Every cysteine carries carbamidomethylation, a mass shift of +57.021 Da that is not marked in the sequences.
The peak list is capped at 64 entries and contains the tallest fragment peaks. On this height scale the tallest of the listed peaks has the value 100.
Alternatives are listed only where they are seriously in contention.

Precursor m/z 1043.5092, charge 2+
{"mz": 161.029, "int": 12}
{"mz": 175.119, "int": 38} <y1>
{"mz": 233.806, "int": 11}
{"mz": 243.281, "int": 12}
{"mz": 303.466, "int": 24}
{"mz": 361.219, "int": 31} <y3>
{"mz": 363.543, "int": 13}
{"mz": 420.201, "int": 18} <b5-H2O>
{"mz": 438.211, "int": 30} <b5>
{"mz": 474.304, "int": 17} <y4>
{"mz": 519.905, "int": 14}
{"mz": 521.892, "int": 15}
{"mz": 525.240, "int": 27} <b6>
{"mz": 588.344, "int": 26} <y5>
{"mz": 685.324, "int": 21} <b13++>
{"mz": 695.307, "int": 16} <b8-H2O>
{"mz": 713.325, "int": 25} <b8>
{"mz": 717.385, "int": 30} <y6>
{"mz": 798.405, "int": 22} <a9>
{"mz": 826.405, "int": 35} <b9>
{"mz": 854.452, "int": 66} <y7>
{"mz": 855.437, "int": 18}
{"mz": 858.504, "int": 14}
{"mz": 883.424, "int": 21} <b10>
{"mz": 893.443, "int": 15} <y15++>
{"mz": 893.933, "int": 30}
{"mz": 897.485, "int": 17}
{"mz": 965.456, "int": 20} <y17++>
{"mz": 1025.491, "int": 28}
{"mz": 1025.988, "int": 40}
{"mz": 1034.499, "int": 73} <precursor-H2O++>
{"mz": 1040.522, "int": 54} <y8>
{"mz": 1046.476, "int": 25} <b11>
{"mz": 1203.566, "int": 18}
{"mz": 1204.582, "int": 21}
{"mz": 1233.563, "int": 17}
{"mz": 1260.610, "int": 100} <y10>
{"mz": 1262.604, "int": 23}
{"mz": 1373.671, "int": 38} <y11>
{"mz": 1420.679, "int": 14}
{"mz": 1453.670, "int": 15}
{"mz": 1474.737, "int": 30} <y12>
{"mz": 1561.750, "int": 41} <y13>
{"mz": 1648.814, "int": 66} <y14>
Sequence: GVGSHSSTIGYWHENISVR
Assignment confidence: high
Mods: none; Chemical formula: C91H136N28O29; Monoisotopic mass: 2085.0028 Da; Explained intensity: 71%; Bonds covered: 15 of 18; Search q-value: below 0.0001; Protein: Uncharacterized protein (BATR1942_03655, A0ABM5LV06); Precursor neutral mass: 2085.004 Da

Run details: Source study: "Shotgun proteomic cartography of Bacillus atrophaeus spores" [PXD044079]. Source species: Bacillus atrophaeus ATCC 9372. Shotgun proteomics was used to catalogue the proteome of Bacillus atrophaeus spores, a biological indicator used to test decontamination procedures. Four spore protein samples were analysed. The sample: strain: ATCC 9372; material: spores; extract: SDS-PAGE single band, trypsin digest. Digestion protease: trypsin. The measurements were made on Q Exactive HF.